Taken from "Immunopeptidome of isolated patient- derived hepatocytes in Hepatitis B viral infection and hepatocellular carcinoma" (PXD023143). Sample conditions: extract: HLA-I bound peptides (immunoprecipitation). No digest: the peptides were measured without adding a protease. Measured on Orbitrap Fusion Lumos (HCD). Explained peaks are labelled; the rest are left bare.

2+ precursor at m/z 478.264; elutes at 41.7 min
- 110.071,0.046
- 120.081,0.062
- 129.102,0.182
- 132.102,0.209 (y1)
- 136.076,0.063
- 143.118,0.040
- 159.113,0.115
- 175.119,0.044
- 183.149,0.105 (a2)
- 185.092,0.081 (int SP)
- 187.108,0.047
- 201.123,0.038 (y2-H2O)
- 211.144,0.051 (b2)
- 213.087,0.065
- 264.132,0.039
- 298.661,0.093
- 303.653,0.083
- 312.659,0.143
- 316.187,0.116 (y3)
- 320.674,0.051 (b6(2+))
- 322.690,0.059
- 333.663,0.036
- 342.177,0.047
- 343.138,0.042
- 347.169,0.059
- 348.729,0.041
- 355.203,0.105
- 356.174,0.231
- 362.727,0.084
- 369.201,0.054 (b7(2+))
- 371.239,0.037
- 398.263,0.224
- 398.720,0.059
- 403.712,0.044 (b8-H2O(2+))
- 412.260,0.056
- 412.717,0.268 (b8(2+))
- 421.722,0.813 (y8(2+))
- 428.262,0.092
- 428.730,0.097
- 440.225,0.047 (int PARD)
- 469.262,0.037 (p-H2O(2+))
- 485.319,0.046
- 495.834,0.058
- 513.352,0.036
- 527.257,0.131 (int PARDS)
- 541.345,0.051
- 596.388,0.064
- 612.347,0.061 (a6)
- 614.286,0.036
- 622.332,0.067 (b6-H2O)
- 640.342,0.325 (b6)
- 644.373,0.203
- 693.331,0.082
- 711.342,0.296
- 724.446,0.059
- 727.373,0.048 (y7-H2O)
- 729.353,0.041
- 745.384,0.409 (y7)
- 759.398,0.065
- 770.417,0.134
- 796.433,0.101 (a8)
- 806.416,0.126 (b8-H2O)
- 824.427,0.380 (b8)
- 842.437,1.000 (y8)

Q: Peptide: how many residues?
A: A total of 9 residues.

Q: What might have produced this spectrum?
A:
1. LPARDSPSL, 0.99